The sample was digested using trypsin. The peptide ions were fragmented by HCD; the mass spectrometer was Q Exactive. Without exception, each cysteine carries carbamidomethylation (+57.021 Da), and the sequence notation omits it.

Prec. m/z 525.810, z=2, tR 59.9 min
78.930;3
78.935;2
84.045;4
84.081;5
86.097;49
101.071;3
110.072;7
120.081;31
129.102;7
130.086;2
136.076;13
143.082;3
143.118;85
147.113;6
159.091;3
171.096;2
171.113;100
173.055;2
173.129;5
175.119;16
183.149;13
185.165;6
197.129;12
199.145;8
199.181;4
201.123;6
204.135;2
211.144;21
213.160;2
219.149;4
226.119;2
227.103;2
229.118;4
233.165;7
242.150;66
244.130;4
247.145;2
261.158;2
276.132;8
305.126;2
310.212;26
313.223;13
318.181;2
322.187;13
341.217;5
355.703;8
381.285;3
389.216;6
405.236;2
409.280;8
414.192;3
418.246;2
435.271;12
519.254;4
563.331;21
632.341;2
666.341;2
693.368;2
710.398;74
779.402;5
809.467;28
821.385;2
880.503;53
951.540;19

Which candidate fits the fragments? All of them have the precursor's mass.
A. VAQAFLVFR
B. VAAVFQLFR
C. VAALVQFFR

B

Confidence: confident, 99%
Ions assigned: 175.119: y1+; 322.187: y2+; 435.271: y3+; 563.331: y4+; 710.398: y5+; 355.703: y5++; 809.467: y6+; 405.236: y6++; 880.503: y7+; 951.540: y8+; 171.113: b2+; 242.150: b3+; 341.217: b4+; 418.246: y3-NH3+; 693.368: y5-NH3+; 143.118: a2+; 313.223: a4+; 143.082: internal AA; 219.149: internal VF-CO; 233.165: internal LF-CO; 247.145: internal VF; 261.158: internal LF; 276.132: internal FQ; 318.181: internal AVF; 389.216: internal FQL; 84.045: Imm-Q-NH3; 86.097: Imm-L/I; 101.071: Imm-Q; 120.081: Imm-F